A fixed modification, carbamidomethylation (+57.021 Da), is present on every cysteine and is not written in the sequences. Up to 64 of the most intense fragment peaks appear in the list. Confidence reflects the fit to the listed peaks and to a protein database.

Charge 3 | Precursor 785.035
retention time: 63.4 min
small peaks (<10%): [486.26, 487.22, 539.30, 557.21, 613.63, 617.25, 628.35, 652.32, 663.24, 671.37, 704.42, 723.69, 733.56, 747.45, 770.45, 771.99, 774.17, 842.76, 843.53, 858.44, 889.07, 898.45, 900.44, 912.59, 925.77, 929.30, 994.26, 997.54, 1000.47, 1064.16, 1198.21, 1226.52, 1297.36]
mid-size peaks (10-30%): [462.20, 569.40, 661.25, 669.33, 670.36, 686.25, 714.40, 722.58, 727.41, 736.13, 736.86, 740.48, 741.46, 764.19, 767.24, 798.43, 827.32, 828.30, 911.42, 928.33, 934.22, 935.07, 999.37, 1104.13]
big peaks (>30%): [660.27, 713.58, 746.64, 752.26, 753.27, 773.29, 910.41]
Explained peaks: y(4) 462.20; b(5)-NH3 539.30; b(12)-H2O²⁺ 569.40; b(6)-NH3 652.32; y(6) 660.27; y(6) 13C 661.25; b(6) 669.33; b(15)-H2O²⁺ 704.42; b(15)²⁺ 713.58; y(14)²⁺ 722.58; b(7) 740.48; precursor-H3PO4³⁺ 752.26; b(16)²⁺ 764.19; b(17)-H3PO4²⁺ or y(16)-H2O²⁺ 798.43; y(7) 827.32; y(7) 13C 828.30; y(17)²⁺ 842.76; b(9) 910.41; b(9) 13C 911.42; y(8) 928.33; y(8) 13C 929.30; y(19)²⁺ 935.07; b(10) 997.54; y(9) 999.37; y(9) 13C 1000.47; y(22)-H3PO4²⁺ 1064.16; b(22)²⁺ or y(22)-H2O²⁺ 1104.13; b(13) 1226.52
Top candidate: QVQEAIAGISSAAQATS[Phospho]PTDEAK
Est. probability: 98%
Calculated monoisotopic mass: 2352.0846 Da
Share of listed intensity explained: 49%
Protein match: Catenin alpha-2 (Ctnna2, Q61301)
Location: 246-268
Observed mass: 2352.083 Da

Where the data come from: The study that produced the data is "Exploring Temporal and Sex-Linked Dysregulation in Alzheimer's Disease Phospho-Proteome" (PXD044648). The sample was sourced from Mus musculus. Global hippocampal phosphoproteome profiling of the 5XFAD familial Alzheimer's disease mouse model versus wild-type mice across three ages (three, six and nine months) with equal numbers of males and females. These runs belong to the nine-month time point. Sample conditions: material: hippocampus; time: 9 months of age; extract: TiO2-enriched phosphopeptides. The digest was prepared with trypsin. The measurements used LTQ Orbitrap Elite as the mass spectrometer and CID for fragmentation. Expect fragment mass errors of up to 0.5 m/z.